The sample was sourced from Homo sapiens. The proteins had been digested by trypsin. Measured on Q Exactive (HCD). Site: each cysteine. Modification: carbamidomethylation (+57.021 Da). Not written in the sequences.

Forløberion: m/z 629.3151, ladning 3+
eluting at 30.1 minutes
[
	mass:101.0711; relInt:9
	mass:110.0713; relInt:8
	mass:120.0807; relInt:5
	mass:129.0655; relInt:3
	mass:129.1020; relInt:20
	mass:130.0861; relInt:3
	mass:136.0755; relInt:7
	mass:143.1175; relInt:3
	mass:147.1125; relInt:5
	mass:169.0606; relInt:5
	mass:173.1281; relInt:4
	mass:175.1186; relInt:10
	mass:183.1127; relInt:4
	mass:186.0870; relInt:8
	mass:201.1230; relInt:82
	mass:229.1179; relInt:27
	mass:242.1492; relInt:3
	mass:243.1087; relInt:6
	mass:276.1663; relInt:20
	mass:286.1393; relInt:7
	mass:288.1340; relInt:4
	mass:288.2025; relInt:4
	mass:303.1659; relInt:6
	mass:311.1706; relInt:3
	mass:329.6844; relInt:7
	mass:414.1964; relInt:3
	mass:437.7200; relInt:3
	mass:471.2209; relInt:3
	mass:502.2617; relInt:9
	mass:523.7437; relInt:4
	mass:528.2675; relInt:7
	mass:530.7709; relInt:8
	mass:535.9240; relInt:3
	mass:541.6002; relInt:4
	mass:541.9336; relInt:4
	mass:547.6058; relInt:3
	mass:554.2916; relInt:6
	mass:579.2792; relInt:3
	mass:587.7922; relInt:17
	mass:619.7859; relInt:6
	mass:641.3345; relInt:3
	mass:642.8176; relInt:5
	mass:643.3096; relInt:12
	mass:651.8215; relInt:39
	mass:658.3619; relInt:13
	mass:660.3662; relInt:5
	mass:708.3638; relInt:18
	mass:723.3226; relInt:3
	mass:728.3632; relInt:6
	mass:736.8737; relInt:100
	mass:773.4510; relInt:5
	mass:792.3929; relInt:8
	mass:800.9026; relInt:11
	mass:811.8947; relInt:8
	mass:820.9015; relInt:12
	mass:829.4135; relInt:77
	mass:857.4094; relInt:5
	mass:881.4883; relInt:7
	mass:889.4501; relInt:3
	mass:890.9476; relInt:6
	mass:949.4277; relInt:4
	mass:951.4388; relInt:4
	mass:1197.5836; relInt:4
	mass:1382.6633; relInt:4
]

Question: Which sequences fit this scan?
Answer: DLGQGIQNSVTDRPETR
Estimated confidence: 99%

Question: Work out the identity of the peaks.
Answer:
* 101.0711 = imm. Q
* 175.1186 = y1
* 186.0870 = int GQ
* 201.1230 = a2
* 229.1179 = b2
* 242.1492 = int IQ
* 243.1087 = int QN
* 276.1663 = y2
* 286.1393 = b3
* 329.6844 = y5^2
* 414.1964 = b4
* 437.7200 = y7^2
* 471.2209 = b5
* 502.2617 = y4
* 530.7709 = y9^2
* 579.2792 = y10-17^2
* 587.7922 = y10^2
* 641.3345 = y5-17
* 642.8176 = y11-18^2
* 643.3096 = y11-17^2
* 651.8215 = y11^2
* 658.3619 = y5
* 708.3638 = y12^2
* 728.3632 = y13-17^2
* 736.8737 = y13^2
* 792.3929 = y14-17^2
* 800.9026 = y14^2
* 820.9015 = y15-17^2
* 829.4135 = y15^2
* 857.4094 = y7-17

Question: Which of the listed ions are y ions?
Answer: y1, y2, y4, y5, y7, y9, y10, y11, y12, y13, y14 and y15.

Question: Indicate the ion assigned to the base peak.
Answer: m/z 736.8737 represents y13^2, namely the last 13 residues (GIQNSVTDRPETR), charge 2+.

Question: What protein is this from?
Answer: Regulatory solute carrier protein family 1 member 1 (RSC1A1, Q92681), residues 523 to 539.